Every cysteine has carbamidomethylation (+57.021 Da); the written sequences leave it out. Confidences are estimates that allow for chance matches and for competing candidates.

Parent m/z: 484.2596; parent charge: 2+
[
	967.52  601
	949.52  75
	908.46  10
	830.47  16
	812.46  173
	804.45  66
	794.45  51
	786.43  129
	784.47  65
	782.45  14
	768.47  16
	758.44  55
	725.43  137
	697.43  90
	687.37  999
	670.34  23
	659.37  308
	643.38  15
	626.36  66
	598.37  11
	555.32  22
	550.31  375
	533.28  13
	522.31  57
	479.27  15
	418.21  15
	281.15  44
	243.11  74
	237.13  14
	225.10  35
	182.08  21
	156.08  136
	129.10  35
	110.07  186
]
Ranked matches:
* RPGPAAHVY [very high]
Modified residues: none | Elemental formula: C44H66N14O11 | Theoretical neutral mass: 966.5035 Da | Mass error: +1.1 ppm | Intensity explained: 57% | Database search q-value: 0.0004 | From protein: Eukaryotic translation initiation factor 4 gamma 1 (EIF4G1, Q04637) | Precursor neutral mass: 966.505 Da | Order not fixed by the main ion series: R1-A5
Fragment annotation:
mz,ion
182.08,y1
281.15,y2
418.21,y3
479.27,b5
550.31,b6
687.37,b7
786.43,b8
237.13,b2-NH3
533.28,b6-NH3
670.34,b7-NH3
522.31,a6
659.37,a7
758.44,a8
110.07,immonium H

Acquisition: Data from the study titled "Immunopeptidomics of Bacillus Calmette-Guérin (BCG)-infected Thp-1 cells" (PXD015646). The study looks for mycobacterial peptides presented by HLA molecules on THP-1 macrophages infected with BCG, to find new tuberculosis vaccine antigens. HLA class I (W6/32) peptides were eluted from infected cells under several conditions (live or heat-killed BCG, with or without IFN-gamma plus anti-IL10, harvested at 1 or 7 days). Each sample was split into two HPLC fraction pools. Experimental condition: organism: Homo sapiens infected with Mycobacterium bovis BCG; strain: THP-1; material: macrophage-like cells (PMA-differentiated); treatment: infection with BCG-GFP; extract: HLA class I-bound peptides (W6/32 immunoprecipitation); fraction: pooled odd HPLC fractions. Protease treatment was omitted before the peptides were measured. Spectrometer: Orbitrap Fusion Lumos.